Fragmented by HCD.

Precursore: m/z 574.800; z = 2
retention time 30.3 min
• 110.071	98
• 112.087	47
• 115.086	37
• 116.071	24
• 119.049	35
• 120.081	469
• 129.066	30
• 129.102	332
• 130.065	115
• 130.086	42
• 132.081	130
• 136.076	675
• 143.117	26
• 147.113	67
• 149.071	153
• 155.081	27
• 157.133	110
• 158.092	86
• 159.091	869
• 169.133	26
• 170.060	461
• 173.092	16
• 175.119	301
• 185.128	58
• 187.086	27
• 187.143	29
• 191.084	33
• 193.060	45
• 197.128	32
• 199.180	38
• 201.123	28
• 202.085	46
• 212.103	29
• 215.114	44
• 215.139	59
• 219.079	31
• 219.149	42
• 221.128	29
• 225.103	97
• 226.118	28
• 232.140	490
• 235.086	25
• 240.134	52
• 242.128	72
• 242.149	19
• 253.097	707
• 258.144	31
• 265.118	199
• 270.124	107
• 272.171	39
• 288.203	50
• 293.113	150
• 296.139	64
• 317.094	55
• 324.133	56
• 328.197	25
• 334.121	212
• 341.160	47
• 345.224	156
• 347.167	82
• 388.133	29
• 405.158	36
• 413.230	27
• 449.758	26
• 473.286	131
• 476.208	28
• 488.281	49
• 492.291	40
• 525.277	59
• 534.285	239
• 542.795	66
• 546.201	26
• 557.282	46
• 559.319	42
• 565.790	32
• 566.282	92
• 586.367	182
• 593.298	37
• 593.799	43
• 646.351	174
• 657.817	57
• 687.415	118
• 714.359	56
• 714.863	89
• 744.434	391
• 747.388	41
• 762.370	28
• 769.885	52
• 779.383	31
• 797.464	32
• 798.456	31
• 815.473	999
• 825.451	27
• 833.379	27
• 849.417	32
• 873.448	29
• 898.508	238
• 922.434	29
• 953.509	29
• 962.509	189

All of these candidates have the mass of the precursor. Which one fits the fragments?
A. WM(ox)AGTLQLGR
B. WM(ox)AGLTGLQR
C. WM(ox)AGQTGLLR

(A)

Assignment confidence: 99%
Peak identities: y1+ 175.119, y2+ 232.140, y3+ 345.224, y4+ 473.286, y5+ 586.367, y6+ 687.415, y7+ 744.434, y8+ 815.473, y9+ 962.509, b2+ 334.121, b3+ 405.158, y1-NH3+ 158.092, y2-NH3+ 215.114, y3-NH3+ 328.197, y8-H2O+ 797.464, y9-CH4SO+ 898.508, b2-CH4SO+ 270.124, b3-CH4SO+ 341.160, prec-CH4SO++ 542.795, prec-H2O++ 565.790, prec-NH3++ 566.282, imm. R-NH3 112.087, imm. W 159.091